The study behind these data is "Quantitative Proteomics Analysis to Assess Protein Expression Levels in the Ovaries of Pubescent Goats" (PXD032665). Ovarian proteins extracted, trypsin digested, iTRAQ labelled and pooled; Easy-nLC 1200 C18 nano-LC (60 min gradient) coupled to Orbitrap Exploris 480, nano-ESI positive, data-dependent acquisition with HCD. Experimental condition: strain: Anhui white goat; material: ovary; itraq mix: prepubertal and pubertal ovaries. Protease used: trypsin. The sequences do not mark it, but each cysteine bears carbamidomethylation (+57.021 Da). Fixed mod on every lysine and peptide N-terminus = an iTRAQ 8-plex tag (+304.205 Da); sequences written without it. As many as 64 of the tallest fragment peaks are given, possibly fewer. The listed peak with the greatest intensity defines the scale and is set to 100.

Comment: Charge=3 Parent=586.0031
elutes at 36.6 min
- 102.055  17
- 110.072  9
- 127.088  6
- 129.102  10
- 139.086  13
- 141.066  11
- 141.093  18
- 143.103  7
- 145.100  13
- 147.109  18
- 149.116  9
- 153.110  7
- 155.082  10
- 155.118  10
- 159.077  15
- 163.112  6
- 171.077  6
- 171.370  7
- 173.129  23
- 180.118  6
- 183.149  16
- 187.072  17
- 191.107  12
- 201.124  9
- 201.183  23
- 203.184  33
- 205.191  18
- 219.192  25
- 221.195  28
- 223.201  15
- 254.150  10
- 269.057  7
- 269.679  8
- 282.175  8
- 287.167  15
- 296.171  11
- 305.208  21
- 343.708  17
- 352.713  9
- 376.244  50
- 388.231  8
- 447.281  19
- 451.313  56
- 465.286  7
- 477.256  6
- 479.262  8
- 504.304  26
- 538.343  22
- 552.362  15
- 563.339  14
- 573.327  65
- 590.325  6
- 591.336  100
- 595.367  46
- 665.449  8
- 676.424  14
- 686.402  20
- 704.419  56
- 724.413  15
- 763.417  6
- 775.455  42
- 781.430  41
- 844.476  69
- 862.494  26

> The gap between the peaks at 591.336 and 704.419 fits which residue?
A residue mass of 113.084, that of leucine or isoleucine (L/I), matches the observed gap of 113.083.

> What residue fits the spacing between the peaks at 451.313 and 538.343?
The step is 87.030; serine (S) has residue mass 87.032 and matches it.

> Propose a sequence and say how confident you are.
AAGSLASLGEGSK
Est. probability: 99%

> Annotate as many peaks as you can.
mz,ion
591.336,b4
844.476,b7-H2O
573.327,b4-H2O
451.313,y1
704.419,b5
376.244,b1
595.367,y3
775.455,b6
781.430,y5
862.494,b7
504.304,b3
173.129,internal SL-CO
538.343,y2
305.208,tag ion
686.402,b5-H2O
447.281,b2
102.055,imm. E
187.072,internal GE
724.413,y4
159.077,internal AS
563.339,a4
676.424,a5
141.066,internal AS-H2O
201.124,internal SL
269.679,y2++
763.417,y5-H2O

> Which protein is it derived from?
FAM21/CAPZIP domain-containing protein (LOC102191770, A0A452ERQ6), residues 1148 to 1160; the same sequence is also encoded elsewhere (other genes: 7).

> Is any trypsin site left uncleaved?
None.

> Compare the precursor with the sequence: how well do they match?
Theoretical m/z = 586.0069, thus error = -6.4 ppm.